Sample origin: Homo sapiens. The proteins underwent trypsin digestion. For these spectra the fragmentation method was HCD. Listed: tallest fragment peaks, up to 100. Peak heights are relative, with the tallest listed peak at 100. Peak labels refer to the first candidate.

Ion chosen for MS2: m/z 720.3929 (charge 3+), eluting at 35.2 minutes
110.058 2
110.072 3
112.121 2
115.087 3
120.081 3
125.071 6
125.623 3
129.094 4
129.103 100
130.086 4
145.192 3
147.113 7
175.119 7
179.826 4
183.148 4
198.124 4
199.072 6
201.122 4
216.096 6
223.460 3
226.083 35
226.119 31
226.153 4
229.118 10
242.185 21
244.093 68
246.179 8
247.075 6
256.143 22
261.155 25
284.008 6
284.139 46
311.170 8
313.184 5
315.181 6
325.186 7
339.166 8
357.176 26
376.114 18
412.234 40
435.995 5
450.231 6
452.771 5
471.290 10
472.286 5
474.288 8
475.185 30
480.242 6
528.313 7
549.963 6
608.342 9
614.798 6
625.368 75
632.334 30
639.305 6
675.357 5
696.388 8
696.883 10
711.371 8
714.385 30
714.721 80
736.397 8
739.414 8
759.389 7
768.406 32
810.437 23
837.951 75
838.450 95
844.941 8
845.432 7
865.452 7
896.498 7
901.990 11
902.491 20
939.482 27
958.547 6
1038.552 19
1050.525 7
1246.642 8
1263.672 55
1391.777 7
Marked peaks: 147.11 [y1 +K], 261.16 [y2 +N], 471.29 [y4 +PL], 528.31 [y5 +G], 625.37 [y6 +P], 313.18 [y6 2+], 739.41 [y7 +N], 810.44 [y8 +A], 939.48 [y9 +E], 1038.55 [y10 +V], 1263.67 [y12 +PQ], 632.33 [y12 2+], 1391.78 [y13 +K], 696.39 [y13 2+], 837.95 [y15 2+ +PW], 901.99 [y16 2+ +K], 958.55 [y17 2+ +L], 244.09 [b2 +EN], 357.18 [b3 +L], 768.41 [b6 +KPW], 896.50 [b7 +K], 675.36 [b11 2+], 844.94 [b15 2+], 129.10 [y1-H2O], 130.09 [y1-NH3], 256.14 [y5-NH3 2+], 608.34 [y6-NH3], 1246.64 [y12-NH3], 226.08 [b2-H2O], 339.17 [b3-H2O], 759.39 [b13-NH3 2+], 216.10 [a2], 714.39 [p-H2O 3+], 714.72 [p-NH3 3+], 198.12 [int PQ-CO], 201.12 [int VE-CO], 226.12 [int PQ], 226.15 [int KP], 229.12 [int VE], 242.19 [int LK], 284.14 [int PW], 315.18 [int WK], 325.19 [int PQV], 412.23 [int KPW], 639.31 [int PQVEAN], 696.88 [y13 2+ isotope], 838.45 [y15 2+ isotope], 902.49 [y16 2+ isotope]
Best candidate: ENLKPWKPQVEANPGPLNK
Probability correct: 99%
Could also be: n/a
Chemical formula: C98H155N27O28
Precursor mass error: +1.6 ppm